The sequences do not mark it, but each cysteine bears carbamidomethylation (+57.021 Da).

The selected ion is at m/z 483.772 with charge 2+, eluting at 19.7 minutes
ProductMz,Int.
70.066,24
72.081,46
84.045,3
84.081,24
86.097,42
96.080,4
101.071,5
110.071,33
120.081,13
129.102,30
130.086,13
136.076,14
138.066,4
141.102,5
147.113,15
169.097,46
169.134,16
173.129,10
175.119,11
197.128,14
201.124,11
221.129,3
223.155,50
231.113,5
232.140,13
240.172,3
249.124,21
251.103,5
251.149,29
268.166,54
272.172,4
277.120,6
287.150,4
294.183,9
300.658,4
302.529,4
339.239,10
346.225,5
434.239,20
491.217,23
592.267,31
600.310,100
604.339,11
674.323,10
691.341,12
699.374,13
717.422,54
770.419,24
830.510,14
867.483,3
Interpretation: VPAVPAQER [98%]
Elemental formula: C42H71N13O13 | Explained intensity: 36% | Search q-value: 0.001 | Protein match: ATP-dependent DNA helicase II (FRAAL5353, Q0REW8) | Position in protein: 19-27 | Taxon: Frankia alni | Neutral mass: 965.529 Da | Order taken from the database: P5-E8
Fragment matches: 70.066 immonium P, 72.081 immonium V, 84.045 immonium E-H2O, 101.071 immonium Q, 169.134 a2, 175.119 y1, 197.128 b2, 240.172 a3, 268.166 b3, 300.658 y5++, 434.239 y8++, 600.310 y5, 699.374 y6, 770.419 y7

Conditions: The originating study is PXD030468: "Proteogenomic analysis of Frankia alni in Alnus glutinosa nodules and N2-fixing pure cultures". The biological material was derived from Frankia alni. The sample: strain: ACN14a. Enzyme used for proteolysis: trypsin. Instrument: Q Exactive HF.